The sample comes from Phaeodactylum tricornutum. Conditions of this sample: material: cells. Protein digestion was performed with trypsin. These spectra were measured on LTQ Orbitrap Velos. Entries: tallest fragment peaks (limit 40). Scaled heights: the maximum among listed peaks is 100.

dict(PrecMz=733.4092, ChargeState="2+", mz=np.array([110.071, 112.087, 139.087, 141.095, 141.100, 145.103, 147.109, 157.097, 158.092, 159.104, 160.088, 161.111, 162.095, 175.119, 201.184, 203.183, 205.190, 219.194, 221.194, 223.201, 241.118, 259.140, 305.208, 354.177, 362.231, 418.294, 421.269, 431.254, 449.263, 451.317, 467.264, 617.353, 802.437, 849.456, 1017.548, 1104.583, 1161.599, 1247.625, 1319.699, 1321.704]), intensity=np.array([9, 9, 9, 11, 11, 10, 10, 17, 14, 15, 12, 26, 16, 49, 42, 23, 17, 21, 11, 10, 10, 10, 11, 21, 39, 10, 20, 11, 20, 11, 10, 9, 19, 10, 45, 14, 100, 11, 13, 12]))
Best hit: (itraq8)-GSPAGQLFQTR
Est. probability: 0.99
PTMs: an iTRAQ 8-plex tag on the N-terminus; Molecular formula: C57[13C]7H104N19[15N]O19; Explained intensity: 40%; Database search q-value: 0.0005; Observed mass: 1464.804 Da; Order not fixed by the main ion series: P3-A4, G5-Q6, L7-T10
Interpreted peaks:
| m/z | ion |
|---|---|
| 175.119 | y1 |
| 849.456 | y7 |
| 1017.548 | y9 |
| 1104.583 | y10 |
| 362.231 | b1 |
| 449.263 | b2 |
| 617.353 | b4 |
| 802.437 | b6 |
| 158.092 | y1-NH3 |
| 259.140 | y2-NH3 |
| 431.254 | b2-H2O |
| 421.269 | a2 |
| 354.177 | int PAGQ |
| 467.264 | int PAGQL |
| 112.087 | R-NH3 immonium |